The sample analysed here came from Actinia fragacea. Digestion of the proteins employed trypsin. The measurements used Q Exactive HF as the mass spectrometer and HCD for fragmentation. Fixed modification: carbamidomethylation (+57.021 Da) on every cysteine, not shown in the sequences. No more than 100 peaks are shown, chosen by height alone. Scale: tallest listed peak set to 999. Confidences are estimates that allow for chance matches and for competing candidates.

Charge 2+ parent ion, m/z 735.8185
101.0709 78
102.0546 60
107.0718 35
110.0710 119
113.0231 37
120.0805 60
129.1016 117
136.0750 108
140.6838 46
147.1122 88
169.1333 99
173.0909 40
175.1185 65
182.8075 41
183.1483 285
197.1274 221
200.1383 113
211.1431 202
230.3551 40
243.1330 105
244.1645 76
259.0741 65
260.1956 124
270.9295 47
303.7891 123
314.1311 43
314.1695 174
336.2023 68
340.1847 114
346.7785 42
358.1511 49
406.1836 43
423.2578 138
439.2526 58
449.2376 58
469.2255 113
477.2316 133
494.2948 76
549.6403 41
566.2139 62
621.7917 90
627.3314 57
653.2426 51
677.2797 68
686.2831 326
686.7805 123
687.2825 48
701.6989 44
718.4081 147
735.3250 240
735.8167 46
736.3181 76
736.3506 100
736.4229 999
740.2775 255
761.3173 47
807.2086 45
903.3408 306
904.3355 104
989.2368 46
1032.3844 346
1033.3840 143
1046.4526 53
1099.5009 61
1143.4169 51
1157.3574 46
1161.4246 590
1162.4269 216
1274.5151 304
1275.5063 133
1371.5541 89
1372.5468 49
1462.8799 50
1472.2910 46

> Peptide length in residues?
Peptide length = 12 residues.

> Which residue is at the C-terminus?
Arginine (R)

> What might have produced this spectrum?
VPIEEYSSCACR
P(correct): 0.99

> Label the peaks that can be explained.
1161.42: y9
1032.38: y8
686.28: y11 2+
903.34: y7
1274.52: y10
183.15: int(PI-CO)
740.28: y6
197.13: b2
1162.43: y9 13C
211.14: int(PI)
1033.38: y8 13C
686.78: y11 2+ 13C
340.18: int(PIE)
469.23: int(PIEE)
136.08: immonium Y
243.13: int(IE)
169.13: a2
1371.55: y11
736.32: precursor 2+ 13C
677.28: y11-H2O 2+
175.12: y1
566.21: y4
102.05: immonium E
439.25: b4
1143.42: y9-H2O
653.24: y5
1372.55: y11 13C
687.28: y11 2+ 13C2
735.82: precursor 2+
406.18: y3

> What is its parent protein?
Uncharacterized protein LOC116288635 (LOC116288635, A0A6P8H4P1, Actinia tenebrosa), residues 35 to 46.

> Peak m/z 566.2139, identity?
m/z 566.2139 = y4; the last 4 residues (CACR), charge 1+.

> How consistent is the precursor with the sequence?
Theoretical m/z = 735.8212, thus error = -3.7 ppm.

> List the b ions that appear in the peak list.
b2 and b4.